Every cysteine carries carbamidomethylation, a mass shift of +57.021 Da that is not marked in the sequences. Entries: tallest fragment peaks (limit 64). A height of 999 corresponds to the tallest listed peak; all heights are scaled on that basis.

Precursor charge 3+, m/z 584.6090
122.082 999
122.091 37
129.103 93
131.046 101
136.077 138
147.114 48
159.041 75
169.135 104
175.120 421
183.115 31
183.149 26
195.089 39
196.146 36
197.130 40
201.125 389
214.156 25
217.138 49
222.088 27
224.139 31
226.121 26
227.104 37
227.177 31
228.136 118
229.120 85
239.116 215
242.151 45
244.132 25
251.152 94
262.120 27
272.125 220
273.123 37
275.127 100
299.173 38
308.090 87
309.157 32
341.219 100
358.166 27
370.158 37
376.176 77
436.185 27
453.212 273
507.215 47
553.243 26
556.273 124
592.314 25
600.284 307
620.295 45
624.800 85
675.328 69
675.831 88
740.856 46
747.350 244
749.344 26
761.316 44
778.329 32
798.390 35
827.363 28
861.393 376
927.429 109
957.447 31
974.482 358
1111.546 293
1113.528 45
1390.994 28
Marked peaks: y1 (175.120), y3 (453.212), y4 (600.284), y5 (747.350), y6 (861.393), y7 (974.482), y8 (1111.546), y8 2+ (556.273), y9 2+ (624.800), y10 2+ (675.328), y11 2+ (740.856), b1 (159.041), b2 (272.125), b6 (778.329), y2-NH3 (273.123), y3-NH3 (436.185), y7-NH3 (957.447), a1 (131.046), a2 (244.132), internal LN (228.136), internal TH (239.116), internal HL (251.152), internal NF (262.120), internal HH (275.127), internal THH-H2O (358.166), internal MTH (370.158), internal THH (376.176), internal MTHH (507.215), imm. Y (136.077), y10 2+ isotope (675.831)
Proposed sequence: (carb)-DLMTHHLNFFYDR
Est. probability: 0.85
Alternative assignments: anything else, probability 0.15
Formula: C79H110N22O22S | Calculated monoisotopic mass: 1750.7886 Da | Precursor mass error: +9.5 ppm | Intensity explained: 59% | Backbone bonds with an ion: 11 of 12 | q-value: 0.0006 | Observed mass: 1750.805 Da | Residues the ladder does not order: Y11-D12

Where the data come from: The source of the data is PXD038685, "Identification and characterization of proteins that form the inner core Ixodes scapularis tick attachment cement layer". Species in the dataset: Ixodes scapularis and Oryctolagus cuniculus. The study identifies proteins forming the inner core layer of Ixodes scapularis attachment cement, aiming to find targets whose disruption would prevent tick feeding. Cement was isolated by laser-capture microdissection from cryosections of rabbit skin biopsies at sites where adult female ticks had been attached for 6 h or 24 h, and proteins were identified by LC-MS/MS, with unfed tick mouthparts used for comparison. Experimental condition: extract: urea protein extract, trypsin digest. Protein digestion was performed with trypsin. The experiment used Q Exactive HF as its mass spectrometer.